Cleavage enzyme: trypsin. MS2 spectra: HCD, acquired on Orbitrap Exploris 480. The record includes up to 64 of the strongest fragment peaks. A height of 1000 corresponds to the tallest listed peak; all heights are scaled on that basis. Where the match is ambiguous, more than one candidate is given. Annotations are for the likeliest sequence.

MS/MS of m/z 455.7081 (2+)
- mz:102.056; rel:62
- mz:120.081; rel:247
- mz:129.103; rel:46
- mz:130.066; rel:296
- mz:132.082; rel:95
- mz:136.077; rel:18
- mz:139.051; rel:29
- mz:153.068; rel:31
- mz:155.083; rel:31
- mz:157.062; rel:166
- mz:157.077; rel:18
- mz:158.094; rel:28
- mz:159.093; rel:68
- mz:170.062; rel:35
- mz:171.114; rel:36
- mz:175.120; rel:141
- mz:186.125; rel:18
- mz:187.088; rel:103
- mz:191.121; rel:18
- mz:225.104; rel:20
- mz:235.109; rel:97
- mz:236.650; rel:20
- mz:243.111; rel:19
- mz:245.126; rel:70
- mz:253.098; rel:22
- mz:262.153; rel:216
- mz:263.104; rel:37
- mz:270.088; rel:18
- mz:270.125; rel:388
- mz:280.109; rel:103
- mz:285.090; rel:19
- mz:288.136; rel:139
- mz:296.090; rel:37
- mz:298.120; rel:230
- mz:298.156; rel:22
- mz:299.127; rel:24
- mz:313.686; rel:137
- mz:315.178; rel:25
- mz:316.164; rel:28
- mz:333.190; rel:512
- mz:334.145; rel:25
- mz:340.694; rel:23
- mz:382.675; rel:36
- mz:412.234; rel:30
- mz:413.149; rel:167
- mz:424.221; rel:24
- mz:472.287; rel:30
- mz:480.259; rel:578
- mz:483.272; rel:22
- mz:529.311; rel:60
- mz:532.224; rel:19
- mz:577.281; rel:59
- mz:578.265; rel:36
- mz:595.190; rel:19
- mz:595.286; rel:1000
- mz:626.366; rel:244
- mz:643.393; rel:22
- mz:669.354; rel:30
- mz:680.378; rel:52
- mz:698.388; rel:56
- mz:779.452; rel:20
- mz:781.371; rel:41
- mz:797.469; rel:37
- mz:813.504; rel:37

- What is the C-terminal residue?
  Residue: arginine (R).

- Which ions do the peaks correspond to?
  a(1): 102.056
imm(F): 120.081
y(1)-NH3: 158.094
imm(W): 159.093
y(1): 175.120
int DF-CO: 235.109
y(2)-NH3: 245.126
y(2): 262.153
int DF: 263.104
a(2): 288.136
b(2)-H2O: 298.120
y(3)-H2O: 315.178
y(3)-NH3: 316.164
y(3): 333.190
int DFA: 334.145
y(6)-NH3(2+): 382.675
b(3)-H2O: 413.149
y(4): 480.259
y(5)-H2O: 577.281
y(5)-NH3: 578.265
y(5): 595.286
y(6): 781.371

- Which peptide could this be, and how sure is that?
    EWDFASR (0.99)

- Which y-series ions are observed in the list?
  y1, y2, y3, y4, y5 and y6.

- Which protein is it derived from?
  Argininosuccinate synthase (argG, A0A4P6HL81, Solidesulfovibrio carbinolicus), residues 148 to 154.